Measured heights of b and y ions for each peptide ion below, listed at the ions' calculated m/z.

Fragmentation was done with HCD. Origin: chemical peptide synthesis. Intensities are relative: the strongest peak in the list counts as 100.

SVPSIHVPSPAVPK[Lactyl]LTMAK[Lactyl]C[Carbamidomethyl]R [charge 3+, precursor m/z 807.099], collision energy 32
175.12	100	y1
187.11	11	b2
284.16	2	b3
311.17	4	b6²⁺
371.19	2	b4
452.75	5	b9²⁺
536.79	15	b11²⁺
621.34	40	b6
624.83	25	y9²⁺
720.40	55	b7
758.40	8	y12²⁺
899.98	4	y15²⁺
904.49	5	b9
1025.05	10	y17²⁺
1072.58	31	b11
1117.10	4	y19²⁺
1151.59	1	y8
1171.65	59	b12

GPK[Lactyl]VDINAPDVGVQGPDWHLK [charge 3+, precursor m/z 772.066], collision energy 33
147.11	31	y1
155.08	10	b2
260.20	18	y2
355.20	100	b3
397.26	26	y3
398.21	6	y6²⁺
434.23	4	b8²⁺
454.27	21	b4
490.75	4	y8²⁺
540.27	4	b10²⁺
540.29	4	y9²⁺
569.29	23	b5
583.34	32	y4
618.32	4	b12²⁺
618.33	4	y11²⁺
682.38	24	b6
698.36	8	y5
724.37	12	y13²⁺
759.89	4	y14²⁺
760.39	7	b15²⁺
795.41	34	y6
796.42	24	b7
852.44	75	y7
867.46	28	b8
980.49	20	y8
980.50	20	y18²⁺
1079.54	32	b10
1079.56	32	y9
1080.56	14	y19²⁺
1136.58	56	y10
1235.63	17	b12
1235.65	17	y11
1350.68	11	y12
1447.73	38	y13

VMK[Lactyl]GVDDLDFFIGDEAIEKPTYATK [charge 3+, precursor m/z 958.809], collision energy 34
147.11	15	y1
231.12	13	b2
248.16	13	y2
319.20	14	y3
431.23	33	b3
482.26	10	y4
488.25	18	b4
523.25	6	b9²⁺
561.31	7	y10²⁺
583.31	5	y5
587.32	5	b5
625.83	4	y11²⁺
680.36	100	y6
683.35	3	y12²⁺
702.35	4	b6
711.86	10	y13²⁺
768.40	8	y14²⁺
808.46	37	y7
817.38	4	b7
841.94	9	y15²⁺
915.47	8	y16²⁺
937.50	36	y8
972.98	4	y17²⁺
1045.49	8	b9
1050.58	27	y9
1087.04	3	y19²⁺
1121.62	19	y10
1144.55	8	y20²⁺
1146.56	3	b20²⁺
1192.56	7	b10
1222.60	9	y22²⁺
1250.66	17	y11
1278.61	11	b22²⁺
1322.66	3	y23²⁺
1365.69	10	y12
1422.71	95	y13
1535.80	32	y14
1682.86	14	y15
1829.93	4	y16
1944.96	5	y17